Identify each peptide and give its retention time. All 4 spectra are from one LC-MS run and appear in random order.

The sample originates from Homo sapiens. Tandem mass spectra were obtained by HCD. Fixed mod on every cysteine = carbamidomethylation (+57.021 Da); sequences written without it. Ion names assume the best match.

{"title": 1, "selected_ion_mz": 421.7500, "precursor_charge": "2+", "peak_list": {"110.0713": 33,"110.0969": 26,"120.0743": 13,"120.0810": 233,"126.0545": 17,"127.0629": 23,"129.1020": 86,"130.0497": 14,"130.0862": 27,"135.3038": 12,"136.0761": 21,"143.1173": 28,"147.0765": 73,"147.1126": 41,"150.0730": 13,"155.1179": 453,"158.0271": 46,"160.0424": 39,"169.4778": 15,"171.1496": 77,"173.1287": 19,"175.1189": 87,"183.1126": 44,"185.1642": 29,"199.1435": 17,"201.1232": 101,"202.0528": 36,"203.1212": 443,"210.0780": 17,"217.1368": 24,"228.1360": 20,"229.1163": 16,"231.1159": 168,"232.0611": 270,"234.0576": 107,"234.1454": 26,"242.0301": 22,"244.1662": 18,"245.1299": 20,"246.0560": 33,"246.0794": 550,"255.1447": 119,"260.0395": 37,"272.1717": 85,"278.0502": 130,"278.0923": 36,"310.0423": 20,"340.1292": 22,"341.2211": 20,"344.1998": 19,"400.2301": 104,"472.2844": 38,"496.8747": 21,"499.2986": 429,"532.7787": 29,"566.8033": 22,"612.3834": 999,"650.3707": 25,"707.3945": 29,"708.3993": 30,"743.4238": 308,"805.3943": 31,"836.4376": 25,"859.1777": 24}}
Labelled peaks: 175.1189 (y1+ +R), 272.1717 (y2+ +P), 400.2301 (y3+ +Q), 499.2986 (y4+ +V), 612.3834 (y5+ +L), 743.4238 (y6+ +M), 231.1159 (b2+ +VM), 344.1998 (b3+ +L), 255.1447 (y2-NH3+), 650.3707 (b6-H2O+), 203.1212 (a2+), 217.1368 (int(ML-CO)), 228.1360 (int(VQ)), 245.1299 (int(ML)), 341.2211 (int(LVQ))
Proposed peptide: VMLVQPR (firm)
RT (min): 32.6

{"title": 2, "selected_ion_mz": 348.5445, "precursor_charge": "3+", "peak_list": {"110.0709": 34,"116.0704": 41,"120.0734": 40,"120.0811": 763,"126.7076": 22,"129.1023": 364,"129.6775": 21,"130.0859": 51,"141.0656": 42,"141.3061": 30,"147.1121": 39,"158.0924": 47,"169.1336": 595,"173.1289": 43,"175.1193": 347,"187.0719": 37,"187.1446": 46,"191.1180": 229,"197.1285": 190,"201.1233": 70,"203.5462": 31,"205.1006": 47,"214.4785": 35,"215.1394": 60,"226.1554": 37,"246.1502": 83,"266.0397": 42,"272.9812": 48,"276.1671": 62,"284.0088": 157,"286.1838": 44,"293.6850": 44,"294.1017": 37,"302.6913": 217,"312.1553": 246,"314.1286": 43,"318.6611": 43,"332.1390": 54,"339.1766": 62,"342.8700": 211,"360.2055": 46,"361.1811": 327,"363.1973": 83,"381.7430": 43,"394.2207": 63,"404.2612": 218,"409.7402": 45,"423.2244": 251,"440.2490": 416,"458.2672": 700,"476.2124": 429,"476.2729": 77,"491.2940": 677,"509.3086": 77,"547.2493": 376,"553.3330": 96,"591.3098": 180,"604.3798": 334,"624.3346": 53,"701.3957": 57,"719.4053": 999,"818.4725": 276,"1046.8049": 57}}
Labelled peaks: 147.1121 (y1+ +K), 404.2612 (y3+ +TR), 491.2940 (y4+ +S), 246.1502 (y4++), 604.3798 (y5+ +L), 302.6913 (y5++), 719.4053 (y6+ +D), 360.2055 (y6++), 818.4725 (y7+ +V), 409.7402 (y7++), 458.2672 (y8++ +P), 226.1554 (b2+ +KP), 440.2490 (b4+ +VD), 553.3330 (b5+ +L), 129.1023 (y1-H2O+), 130.0859 (y1-NH3+), 286.1838 (y2-NH3+), 293.6850 (y5-H2O++), 701.3957 (y6-H2O+), 423.2244 (b4-NH3+), 342.8700 (p-NH3+++), 169.1336 (int(PV-CO)), 173.1289 (int(LS-CO)), 197.1285 (int(PV)), 201.1233 (int(LS)), 312.1553 (int(PVD))
Proposed peptide: KPVDLSTRK (firm)
RT (min): 20.3

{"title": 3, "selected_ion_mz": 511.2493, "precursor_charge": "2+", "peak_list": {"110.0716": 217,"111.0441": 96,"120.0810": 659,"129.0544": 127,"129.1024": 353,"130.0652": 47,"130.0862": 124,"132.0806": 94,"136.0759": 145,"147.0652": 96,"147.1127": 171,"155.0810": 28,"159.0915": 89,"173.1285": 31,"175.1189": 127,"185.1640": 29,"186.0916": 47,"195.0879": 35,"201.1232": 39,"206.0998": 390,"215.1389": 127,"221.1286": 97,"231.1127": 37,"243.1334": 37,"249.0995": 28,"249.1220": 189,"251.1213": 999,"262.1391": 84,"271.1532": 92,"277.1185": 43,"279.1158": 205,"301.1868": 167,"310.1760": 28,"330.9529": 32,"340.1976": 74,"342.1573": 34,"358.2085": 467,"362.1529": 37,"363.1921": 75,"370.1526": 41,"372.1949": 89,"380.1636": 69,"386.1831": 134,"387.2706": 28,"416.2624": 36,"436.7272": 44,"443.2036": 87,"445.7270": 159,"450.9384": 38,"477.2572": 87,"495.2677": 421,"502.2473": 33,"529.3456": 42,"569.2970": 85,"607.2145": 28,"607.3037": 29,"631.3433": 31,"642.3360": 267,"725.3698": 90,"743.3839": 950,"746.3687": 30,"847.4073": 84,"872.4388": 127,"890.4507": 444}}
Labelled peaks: 147.1127 (y1+ +K), 301.1868 (y3+ +PG), 358.2085 (y4+ +G), 495.2677 (y5+ +H), 642.3360 (y6+ +F), 743.3839 (y7+ +T), 372.1949 (y7++), 890.4507 (y8+ +F), 445.7270 (y8++), 279.1158 (b2+ +MF), 380.1636 (b3+ +T), 129.1024 (y1-H2O+), 130.0862 (y1-NH3+), 340.1976 (y4-H2O+), 725.3698 (y7-H2O+), 363.1921 (y7-H2O++), 872.4388 (y8-H2O+), 436.7272 (y8-H2O++), 362.1529 (b3-H2O+), 251.1213 (a2+), 502.2473 (p-H2O++), 155.0810 (int(GP)), 195.0879 (int(HG)), 221.1286 (int(FT-CO)), 231.1127 (int(FT-H2O)), 249.1220 (int(FT)), 342.1573 (int(FHG)), 386.1831 (int(TFH)), 443.2036 (int(TFHG)), 110.0716 (immonium H), 120.0810 (immonium F)
Proposed peptide: MFTFHGPGK (firm)
RT (min): 40.7

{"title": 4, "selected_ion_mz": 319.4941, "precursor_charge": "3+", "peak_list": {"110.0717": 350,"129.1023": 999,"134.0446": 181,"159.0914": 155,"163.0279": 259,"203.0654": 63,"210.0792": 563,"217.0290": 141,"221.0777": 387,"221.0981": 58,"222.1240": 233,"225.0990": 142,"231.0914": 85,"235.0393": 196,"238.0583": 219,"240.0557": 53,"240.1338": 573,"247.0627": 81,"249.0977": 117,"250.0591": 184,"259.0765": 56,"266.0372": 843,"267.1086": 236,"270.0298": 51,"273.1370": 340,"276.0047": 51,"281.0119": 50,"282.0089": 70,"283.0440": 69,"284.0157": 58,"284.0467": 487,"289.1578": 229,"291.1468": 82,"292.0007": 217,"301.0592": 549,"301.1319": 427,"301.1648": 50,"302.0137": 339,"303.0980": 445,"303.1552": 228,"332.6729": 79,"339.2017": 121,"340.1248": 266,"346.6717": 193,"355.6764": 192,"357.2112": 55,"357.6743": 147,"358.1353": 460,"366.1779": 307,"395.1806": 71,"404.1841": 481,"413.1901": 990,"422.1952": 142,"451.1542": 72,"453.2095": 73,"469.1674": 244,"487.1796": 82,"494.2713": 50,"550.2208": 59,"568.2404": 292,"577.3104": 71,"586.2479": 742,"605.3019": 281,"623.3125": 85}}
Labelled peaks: 134.0446 (y1+ +D), 221.0777 (y2+ +S), 358.1353 (y3+ +H), 487.1796 (y4+ +E), 586.2479 (y5+ +V), 357.6743 (y6++ +K), 422.1952 (y7++ +E), 203.0654 (y2-H2O+), 340.1248 (y3-H2O+), 469.1674 (y4-H2O+), 568.2404 (y5-H2O+), 413.1901 (y7-H2O++), 339.2017 (int(EKV-H2O)), 357.2112 (int(EKV)), 366.1779 (int(VEH)), 453.2095 (int(VEHS)), 494.2713 (int(KVEH)), 110.0717 (immonium H)
Proposed peptide: IEKVEHSD (firm)
RT (min): 19.1